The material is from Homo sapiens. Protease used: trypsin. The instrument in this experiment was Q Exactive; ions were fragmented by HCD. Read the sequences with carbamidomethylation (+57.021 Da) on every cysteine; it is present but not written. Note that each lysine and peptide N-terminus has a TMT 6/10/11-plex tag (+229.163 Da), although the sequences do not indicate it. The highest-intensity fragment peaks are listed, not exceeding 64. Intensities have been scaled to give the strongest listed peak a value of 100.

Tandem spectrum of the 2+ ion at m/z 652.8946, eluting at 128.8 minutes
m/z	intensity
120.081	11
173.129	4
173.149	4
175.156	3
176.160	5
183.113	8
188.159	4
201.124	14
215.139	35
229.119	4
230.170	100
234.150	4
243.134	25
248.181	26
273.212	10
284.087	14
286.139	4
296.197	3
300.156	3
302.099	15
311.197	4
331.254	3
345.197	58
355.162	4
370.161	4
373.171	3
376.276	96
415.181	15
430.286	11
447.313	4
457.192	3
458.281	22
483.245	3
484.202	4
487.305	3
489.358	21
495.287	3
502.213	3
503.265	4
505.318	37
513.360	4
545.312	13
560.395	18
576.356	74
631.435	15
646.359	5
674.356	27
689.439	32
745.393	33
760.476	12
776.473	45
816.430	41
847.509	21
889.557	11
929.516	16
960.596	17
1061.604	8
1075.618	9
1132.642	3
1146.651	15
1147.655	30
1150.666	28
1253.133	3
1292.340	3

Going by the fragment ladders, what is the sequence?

Precursor m/z = 652.8946, charge = 2+, neutral mass = 1303.775 Da.

Here is the y series, read from the C-terminus and starting from water plus a proton (19.018):
y1 376.276: +357.258 = K(+229.16)
y2 489.358: +113.082 = L/I
y3 560.395: +71.037 = A
y4 631.435: +71.040 = A
y5 760.476: +129.041 = E
y6 847.509: +87.033 = S
y7 960.596: +113.087 = L/I
Going from the last y ion to the whole peptide (MH+): 344.19 = D with the terminal +229.16

b series from the N-terminal end, starting value H+ (1.007):
b1 345.197: +344.190 = D with the terminal +229.16
b2 458.281: +113.084 = L/I
b3 545.312: +87.031 = S
b4 674.356: +129.044 = E
b5 745.393: +71.037 = A
b6 816.430: +71.037 = A
b7 929.516: +113.086 = L/I
What is left from the last b ion to MH+ less water: 357.26 = K(+229.16)

The matched sequence, DISEAALK, has a theoretical mass of 1303.775 Da. Telling L from I takes more than these masses.

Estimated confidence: 0.99
Peak identities: 230.17 is cleaved tag, 345.20 is b1, 376.28 is y1, 430.29 is a2, 458.28 is b2, 489.36 is y2, 545.31 is b3, 560.40 is y3, 631.44 is y4, 646.36 is a4, 674.36 is b4, 745.39 is b5, 760.48 is y5, 816.43 is b6, 847.51 is y6, 929.52 is b7, 960.60 is y7